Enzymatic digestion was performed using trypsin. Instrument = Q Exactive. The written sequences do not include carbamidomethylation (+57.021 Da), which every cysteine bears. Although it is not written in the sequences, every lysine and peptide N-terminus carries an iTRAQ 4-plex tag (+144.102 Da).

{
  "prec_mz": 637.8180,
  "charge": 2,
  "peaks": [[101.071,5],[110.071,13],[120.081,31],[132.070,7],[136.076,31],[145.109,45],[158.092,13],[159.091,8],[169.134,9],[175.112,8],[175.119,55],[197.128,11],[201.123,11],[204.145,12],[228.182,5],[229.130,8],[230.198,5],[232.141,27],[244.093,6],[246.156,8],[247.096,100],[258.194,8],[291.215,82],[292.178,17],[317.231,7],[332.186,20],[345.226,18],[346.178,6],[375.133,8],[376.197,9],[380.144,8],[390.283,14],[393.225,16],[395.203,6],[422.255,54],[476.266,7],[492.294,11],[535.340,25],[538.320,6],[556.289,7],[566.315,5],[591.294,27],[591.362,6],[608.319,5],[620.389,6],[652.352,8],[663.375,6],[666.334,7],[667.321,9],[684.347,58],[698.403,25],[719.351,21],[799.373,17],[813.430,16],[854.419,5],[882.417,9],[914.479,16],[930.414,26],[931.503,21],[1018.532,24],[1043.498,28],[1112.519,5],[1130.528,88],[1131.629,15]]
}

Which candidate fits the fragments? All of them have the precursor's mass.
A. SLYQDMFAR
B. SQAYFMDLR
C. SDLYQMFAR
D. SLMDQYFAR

D, SLMDQYFAR. In terms of matched b and y ions, the counts are 8 for A, 3 for B, 6 for C and 14 for D.

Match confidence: 99%
Interpreted peaks: 101.07 imm Q, 120.08 imm F, 136.08 imm Y, 145.11 intact tag, 158.09 y1-NH3, 175.12 y1, 204.15 a1, 229.13 y2-NH3, 232.14 b1, 246.16 y2, 317.23 a2, 345.23 b2, 375.13 internal MDQ, 376.20 y3-NH3, 393.23 y3, 476.27 b3, 556.29 y4, 591.29 b4, 667.32 y5-NH3, 684.35 y5, 719.35 b5, 799.37 y6, 854.42 a6, 882.42 b6, 930.41 y7, 1043.50 y8